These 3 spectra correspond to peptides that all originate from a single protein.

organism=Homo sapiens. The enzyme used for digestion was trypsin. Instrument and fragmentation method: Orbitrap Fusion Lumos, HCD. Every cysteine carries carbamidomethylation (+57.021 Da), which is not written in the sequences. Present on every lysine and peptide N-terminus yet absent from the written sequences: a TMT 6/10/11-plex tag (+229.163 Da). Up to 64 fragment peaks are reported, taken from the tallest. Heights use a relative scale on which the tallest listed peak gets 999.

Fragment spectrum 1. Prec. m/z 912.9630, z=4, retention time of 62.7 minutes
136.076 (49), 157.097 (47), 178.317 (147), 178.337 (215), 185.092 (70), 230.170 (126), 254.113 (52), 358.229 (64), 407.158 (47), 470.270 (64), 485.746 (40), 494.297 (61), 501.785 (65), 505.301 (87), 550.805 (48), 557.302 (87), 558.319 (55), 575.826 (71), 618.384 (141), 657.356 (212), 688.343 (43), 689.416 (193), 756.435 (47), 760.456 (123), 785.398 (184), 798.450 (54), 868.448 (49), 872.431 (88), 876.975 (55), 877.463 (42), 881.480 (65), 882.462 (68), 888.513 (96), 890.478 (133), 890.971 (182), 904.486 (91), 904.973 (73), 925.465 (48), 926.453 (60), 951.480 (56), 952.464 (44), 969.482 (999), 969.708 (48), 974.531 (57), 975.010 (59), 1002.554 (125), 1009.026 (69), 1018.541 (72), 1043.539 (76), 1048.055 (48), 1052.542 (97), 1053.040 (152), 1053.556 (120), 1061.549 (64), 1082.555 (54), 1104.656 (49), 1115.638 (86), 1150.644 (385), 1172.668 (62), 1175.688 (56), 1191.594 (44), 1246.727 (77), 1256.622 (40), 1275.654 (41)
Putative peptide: QFIAAQNLGPASGHGTPASSPSSSSLPSPMSPTPR
Probability correct: 0.99
Alternatives: nothing close
Peak assignments: 157.097 internal SP-CO, 185.092 internal SP, 230.170 intact tag, 358.229 b1, 470.270 y4, 505.301 b2, 557.302 y5, 618.384 b3, 688.343 y6, 689.416 b4, 760.456 b5, 785.398 y7, 872.431 y8, 881.480 b16-H2O²⁺, 888.513 b6, 890.478 b16²⁺, 926.453 y19-H2O²⁺, 951.480 y9-H2O, 952.464 y9-NH3, 969.482 y9, 974.531 b18²⁺, 1002.554 b7, 1009.026 b19-H2O²⁺, 1052.542 b20-H2O²⁺, 1053.040 b20-NH3²⁺, 1061.549 b20²⁺, 1082.555 y10, 1115.638 b8, 1172.668 b9, 1256.622 y12

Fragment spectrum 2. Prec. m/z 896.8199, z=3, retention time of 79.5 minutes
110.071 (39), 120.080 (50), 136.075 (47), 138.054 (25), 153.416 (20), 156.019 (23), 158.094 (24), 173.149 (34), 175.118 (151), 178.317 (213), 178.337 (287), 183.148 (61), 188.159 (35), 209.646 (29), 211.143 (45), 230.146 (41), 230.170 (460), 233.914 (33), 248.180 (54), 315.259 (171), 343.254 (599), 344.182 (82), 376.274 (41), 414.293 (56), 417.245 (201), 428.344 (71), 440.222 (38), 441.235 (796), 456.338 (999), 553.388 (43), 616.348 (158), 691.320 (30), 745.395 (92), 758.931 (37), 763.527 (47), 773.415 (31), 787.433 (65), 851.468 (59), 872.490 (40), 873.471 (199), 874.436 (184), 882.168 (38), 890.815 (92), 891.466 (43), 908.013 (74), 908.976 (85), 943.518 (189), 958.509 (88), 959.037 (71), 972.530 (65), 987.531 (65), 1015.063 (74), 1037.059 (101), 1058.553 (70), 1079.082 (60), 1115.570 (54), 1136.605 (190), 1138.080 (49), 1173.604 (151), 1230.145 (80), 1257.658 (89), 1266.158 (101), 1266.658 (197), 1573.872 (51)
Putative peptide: IASDEEIQGTKDAVIQDLER
Probability correct: 0.99
Alternatives: nothing close
Peak assignments: 158.094 y1-NH3, 175.118 y1, 230.170 intact tag, 315.259 a1, 343.254 b1, 414.293 b2, 417.245 y3, 616.348 b4, 745.395 b5, 758.931 y11²⁺, 773.415 y6, 787.433 y12²⁺, 851.468 y13²⁺, 872.490 y7, 873.471 b12²⁺, 874.436 b6, 890.815 p-H2O³⁺, 908.013 y14²⁺, 908.976 b13²⁺, 943.518 y8, 958.509 b14²⁺, 972.530 y15²⁺, 987.531 b7, 1015.063 b15²⁺, 1037.059 y16²⁺, 1058.553 y9, 1079.082 b16²⁺, 1115.570 b8, 1136.605 b17²⁺, 1138.080 y18²⁺, 1173.604 y19²⁺, 1257.658 b19²⁺, 1573.872 y12

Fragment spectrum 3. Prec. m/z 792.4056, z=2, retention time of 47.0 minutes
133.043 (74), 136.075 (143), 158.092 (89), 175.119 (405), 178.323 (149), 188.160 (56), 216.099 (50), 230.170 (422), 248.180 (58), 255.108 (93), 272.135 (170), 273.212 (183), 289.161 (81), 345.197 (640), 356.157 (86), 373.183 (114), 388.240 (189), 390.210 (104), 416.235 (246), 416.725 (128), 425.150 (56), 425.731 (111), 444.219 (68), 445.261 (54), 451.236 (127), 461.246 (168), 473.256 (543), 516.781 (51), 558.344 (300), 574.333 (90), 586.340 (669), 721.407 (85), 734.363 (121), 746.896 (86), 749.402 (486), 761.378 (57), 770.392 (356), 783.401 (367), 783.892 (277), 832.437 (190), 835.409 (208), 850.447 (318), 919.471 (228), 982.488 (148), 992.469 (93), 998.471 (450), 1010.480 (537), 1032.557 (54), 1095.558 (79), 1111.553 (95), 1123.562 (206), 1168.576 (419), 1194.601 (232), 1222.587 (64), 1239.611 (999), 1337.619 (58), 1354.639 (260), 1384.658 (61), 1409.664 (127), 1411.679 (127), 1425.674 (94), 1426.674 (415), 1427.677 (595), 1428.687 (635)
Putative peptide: DAGIYTCIATNR
Probability correct: 0.99
Alternatives: nothing close
Peak assignments: 133.043 immonium C(cam), 136.075 immonium Y, 158.092 y1-NH3, 175.119 y1, 216.099 internal TN, 230.170 intact tag, 272.135 y2-NH3, 289.161 y2, 345.197 b1, 373.183 y3-NH3, 388.240 a2, 390.210 y3, 416.235 b2, 425.150 internal YTC, 444.219 y4-NH3, 445.261 a3, 461.246 y4, 473.256 b3, 558.344 a4, 574.333 y5, 586.340 b4, 721.407 a5, 734.363 y6, 749.402 b5, 783.401 p-H2O²⁺, 783.892 p-NH3²⁺, 832.437 b6-H2O, 835.409 y7, 850.447 b6, 982.488 a7, 992.469 b7-H2O, 998.471 y8, 1010.480 b7, 1111.553 y9, 1123.562 b8, 1168.576 y10, 1194.601 b9, 1222.587 y11-NH3, 1239.611 y11

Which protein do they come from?
Palladin (PALLD, Q8WX93).

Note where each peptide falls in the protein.
QFIAAQNLGPASGHGTPASSPSSSSLPSPMSPTPR (736-770), IASDEEIQGTKDAVIQDLER (891-910), DAGIYTCIATNR (1202-1213).

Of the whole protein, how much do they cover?
5% of the sequence (67 out of 1383 residues).